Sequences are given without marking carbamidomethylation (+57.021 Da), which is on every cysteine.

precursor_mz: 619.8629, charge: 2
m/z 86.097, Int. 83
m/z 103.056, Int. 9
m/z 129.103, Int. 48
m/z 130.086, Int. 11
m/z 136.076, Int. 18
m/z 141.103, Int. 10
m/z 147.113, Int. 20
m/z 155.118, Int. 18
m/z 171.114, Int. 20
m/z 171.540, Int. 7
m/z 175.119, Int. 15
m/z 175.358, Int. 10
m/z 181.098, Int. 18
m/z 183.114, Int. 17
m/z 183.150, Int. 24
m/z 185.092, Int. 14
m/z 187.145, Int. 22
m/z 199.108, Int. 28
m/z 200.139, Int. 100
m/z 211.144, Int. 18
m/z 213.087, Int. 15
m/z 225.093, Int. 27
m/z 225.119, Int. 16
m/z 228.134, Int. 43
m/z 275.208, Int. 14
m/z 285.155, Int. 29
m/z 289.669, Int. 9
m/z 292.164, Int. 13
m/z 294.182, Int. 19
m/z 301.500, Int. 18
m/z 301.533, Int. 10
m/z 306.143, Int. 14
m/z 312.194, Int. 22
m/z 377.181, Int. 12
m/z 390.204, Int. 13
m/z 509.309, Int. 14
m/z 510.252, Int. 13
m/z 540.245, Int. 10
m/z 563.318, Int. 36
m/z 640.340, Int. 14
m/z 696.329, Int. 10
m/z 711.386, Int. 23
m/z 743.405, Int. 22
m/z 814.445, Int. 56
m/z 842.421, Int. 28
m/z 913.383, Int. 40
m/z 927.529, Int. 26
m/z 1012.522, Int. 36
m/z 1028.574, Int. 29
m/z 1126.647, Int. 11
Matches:
* LPTIAAYAYKK (confidence 99%)
Calculated mass: 1237.7071 Da
Mass error: +3.4 ppm
Cleavages seen: 8 of 10
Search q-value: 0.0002
Protein's organism: Streptomyces peucetius
Measured neutral mass: 1237.711 Da
Order taken from the database: A6-Y7, A8-Y9
Fragment matches: immonium L/I at 86.097; y1-H2O at 129.103; y1-NH3 at 130.086; immonium Y at 136.076; y1 at 147.113; a2 at 183.150; b2 at 211.144; y2 at 275.208; b3-H2O at 294.182; internal AAY at 306.143; b3 at 312.194; internal AAYA at 377.181; y4 at 509.309; y10++ at 563.318; y6 at 743.405; y7 at 814.445; y8 at 927.529; y9 at 1028.574
Likely interfering peptide: NIGIMAHIDAGK [z=2] - b2 at 228.134; b3 at 285.155; y6 at 640.340; y8 at 842.421; y10 at 1012.522

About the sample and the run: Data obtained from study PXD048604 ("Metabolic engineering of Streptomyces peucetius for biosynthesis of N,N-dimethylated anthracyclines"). In terms of species, the sample is from Streptomyces peucetius subsp. caesius. Enzyme: trypsin. Measured on Q Exactive HF (HCD).